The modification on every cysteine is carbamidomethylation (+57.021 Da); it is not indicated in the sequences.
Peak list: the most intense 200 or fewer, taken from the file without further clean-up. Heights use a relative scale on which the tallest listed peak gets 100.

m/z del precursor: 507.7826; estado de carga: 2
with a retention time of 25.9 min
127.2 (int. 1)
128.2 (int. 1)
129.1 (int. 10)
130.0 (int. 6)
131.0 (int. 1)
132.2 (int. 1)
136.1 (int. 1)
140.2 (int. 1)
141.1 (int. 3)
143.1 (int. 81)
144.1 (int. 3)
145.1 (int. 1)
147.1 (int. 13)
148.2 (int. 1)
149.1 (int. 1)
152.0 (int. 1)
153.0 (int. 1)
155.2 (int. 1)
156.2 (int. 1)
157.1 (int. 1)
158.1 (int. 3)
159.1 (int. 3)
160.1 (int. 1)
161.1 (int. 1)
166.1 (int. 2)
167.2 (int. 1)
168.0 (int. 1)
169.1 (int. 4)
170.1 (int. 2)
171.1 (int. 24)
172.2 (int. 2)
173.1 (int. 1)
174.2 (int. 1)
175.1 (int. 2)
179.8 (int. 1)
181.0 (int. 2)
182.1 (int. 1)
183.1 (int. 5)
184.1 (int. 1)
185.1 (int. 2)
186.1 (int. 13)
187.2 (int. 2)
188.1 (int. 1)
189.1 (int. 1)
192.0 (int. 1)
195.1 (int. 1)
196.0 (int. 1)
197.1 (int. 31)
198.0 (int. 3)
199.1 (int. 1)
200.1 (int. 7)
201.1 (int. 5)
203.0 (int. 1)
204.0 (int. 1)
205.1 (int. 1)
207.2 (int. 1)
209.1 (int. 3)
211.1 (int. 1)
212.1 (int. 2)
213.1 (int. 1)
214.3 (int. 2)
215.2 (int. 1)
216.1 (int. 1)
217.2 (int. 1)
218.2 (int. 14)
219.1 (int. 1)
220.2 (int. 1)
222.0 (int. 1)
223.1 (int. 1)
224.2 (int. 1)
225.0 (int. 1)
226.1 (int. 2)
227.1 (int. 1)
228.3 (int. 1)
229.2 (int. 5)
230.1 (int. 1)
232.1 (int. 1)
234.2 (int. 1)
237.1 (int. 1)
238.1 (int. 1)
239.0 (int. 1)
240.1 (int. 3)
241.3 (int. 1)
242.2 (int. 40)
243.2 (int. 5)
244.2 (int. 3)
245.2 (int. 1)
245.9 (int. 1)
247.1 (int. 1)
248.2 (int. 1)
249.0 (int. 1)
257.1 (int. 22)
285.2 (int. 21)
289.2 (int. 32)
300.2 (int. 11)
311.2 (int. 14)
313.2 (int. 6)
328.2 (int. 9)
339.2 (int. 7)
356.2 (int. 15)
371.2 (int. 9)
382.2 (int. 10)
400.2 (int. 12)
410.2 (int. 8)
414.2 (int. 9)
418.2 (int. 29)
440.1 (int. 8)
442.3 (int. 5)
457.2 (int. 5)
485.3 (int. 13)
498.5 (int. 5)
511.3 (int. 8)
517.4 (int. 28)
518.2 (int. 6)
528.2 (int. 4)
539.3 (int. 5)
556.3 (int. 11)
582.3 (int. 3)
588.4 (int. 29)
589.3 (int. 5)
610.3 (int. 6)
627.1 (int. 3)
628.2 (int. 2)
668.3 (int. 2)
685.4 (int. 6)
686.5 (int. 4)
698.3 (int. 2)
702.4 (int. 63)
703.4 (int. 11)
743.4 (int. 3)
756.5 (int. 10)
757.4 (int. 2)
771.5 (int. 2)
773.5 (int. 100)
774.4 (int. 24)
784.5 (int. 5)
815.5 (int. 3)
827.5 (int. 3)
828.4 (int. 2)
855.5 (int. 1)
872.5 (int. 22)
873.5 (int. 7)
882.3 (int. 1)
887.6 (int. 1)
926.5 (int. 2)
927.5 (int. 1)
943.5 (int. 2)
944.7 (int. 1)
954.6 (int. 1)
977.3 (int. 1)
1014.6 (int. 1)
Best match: AAVANAVEAAK (high, 99%)
Chemical formula: C43H75N13O15
Calculated mass: 1013.5506 Da
Share of listed intensity explained: 61%
Bond coverage: 10 of 10
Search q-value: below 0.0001
Species: Mycolicibacterium smegmatis
Measured neutral mass: 1013.551 Da
Annotation: 147.1 is y1; 218.2 is y2; 289.2 is y3; 418.2 is y4; 517.4 is y5; 588.4 is y6; 702.4 is y7; 773.5 is y8; 872.5 is y9; 943.5 is y10; 143.1 is b2; 242.2 is b3; 313.2 is b4; 129.1 is y1-H2O; 200.1 is y2-H2O; 400.2 is y4-H2O; 685.4 is y7-NH3; 756.5 is y8-NH3; 410.2 is b5-NH3; 214.3 is a3; 285.2 is a4; 518.2 is y5 M+1; 589.3 is y6 M+1; 703.4 is y7 M+1; 757.4 is y8-NH3 M+1; 774.4 is y8 M+1; 873.5 is y9 M+1; 944.7 is y10 M+1

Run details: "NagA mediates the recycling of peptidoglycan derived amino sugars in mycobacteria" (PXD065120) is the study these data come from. In terms of species, the sample is from Mycolicibacterium smegmatis. Sample details: material: whole cells; medium: Middlebrook 7H9; time: mid-exponential phase (OD600 0.8); genotype: wild type. Proteolysis was carried out with trypsin. The peptides were measured on Orbitrap Fusion. MS2 resolution: low (0.5 m/z tolerance).